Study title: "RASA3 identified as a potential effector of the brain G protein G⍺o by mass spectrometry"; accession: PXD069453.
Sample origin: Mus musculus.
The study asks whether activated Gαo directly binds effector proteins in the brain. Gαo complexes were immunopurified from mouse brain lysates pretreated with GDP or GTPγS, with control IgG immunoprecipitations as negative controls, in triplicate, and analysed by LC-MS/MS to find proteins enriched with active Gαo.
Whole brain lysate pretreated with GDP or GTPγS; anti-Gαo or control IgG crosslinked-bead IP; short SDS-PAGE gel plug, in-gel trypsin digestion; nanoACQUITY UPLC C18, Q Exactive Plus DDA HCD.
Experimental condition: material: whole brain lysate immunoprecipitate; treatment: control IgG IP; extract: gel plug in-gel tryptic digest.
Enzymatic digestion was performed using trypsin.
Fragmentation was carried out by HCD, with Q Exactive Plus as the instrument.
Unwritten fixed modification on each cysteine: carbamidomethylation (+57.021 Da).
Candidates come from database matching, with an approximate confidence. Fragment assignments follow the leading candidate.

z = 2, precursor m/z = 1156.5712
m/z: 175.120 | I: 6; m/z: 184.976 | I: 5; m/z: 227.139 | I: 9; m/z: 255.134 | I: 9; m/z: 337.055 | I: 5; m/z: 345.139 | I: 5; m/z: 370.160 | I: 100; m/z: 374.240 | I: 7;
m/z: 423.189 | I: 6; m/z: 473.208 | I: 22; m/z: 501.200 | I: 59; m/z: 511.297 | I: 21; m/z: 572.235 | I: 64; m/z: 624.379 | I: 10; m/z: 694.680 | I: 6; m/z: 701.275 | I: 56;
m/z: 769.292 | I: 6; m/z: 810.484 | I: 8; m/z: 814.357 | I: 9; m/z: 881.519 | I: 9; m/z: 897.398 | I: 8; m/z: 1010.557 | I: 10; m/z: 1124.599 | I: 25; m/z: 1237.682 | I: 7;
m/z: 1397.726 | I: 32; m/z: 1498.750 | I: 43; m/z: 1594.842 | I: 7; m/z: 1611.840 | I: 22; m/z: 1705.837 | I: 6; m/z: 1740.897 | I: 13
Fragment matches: a2 at 227.139; b2 at 255.134; b3 at 370.160; y3 at 374.240; a4 at 473.208; b4 at 501.200; y4 at 511.297; b5 at 572.235; y5 at 624.379; b6 at 701.275; y7 at 810.484; b7 at 814.357; y8 at 881.519; b8-H2O at 897.398; y9 at 1010.557; y10 at 1124.599; y11 at 1237.682; y12 at 1397.726; y13 at 1498.750; y14-NH3 at 1594.842; y14 at 1611.840; y15 at 1740.897
Possible sequences:
1. (+26)-VEDMAELTCLNEASVLHNLK, probability 90%
Modifications: an acetaldehyde adduct on the N-terminus
Monoisotopic mass: 2311.1188 Da
Error: +3.9 ppm
Matched intensity: 92%
Backbone bonds with an ion: 15 of 19
Measured neutral mass: 2311.128 Da
Residues whose order the peaks leave open: V1-E2, S14-V15, N18-K20